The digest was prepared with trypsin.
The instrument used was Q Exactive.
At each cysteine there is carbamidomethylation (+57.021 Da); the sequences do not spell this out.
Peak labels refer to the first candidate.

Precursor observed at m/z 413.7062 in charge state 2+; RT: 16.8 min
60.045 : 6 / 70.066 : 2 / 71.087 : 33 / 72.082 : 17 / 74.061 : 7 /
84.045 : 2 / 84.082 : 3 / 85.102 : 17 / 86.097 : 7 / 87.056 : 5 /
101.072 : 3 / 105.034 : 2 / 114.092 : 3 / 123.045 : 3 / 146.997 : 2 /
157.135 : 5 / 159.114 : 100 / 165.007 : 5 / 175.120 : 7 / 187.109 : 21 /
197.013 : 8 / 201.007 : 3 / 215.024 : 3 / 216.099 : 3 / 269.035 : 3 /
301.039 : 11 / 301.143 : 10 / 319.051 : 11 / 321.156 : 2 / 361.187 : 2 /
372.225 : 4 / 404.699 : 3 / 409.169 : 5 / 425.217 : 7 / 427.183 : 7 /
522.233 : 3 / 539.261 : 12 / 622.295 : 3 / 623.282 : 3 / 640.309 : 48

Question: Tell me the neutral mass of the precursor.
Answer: The neutral mass is 825.398 Da, from (m/z − 1.00728) × 2.

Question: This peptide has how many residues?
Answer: Peptide length = 7 residues.

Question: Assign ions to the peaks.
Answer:
175.120: y1
425.217: y3
539.261: y4
640.309: y5
187.109: b2
321.156: y2-17
522.233: y4-17
622.295: y5-18
623.282: y5-17
361.187: y6-18^2
60.045: a1
159.114: a2
216.099: internal-TN
72.082: immonium V
74.061: immonium T
87.056: immonium N

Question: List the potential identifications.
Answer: SVTNSYR
ID confidence: 99%

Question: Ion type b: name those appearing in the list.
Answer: b2.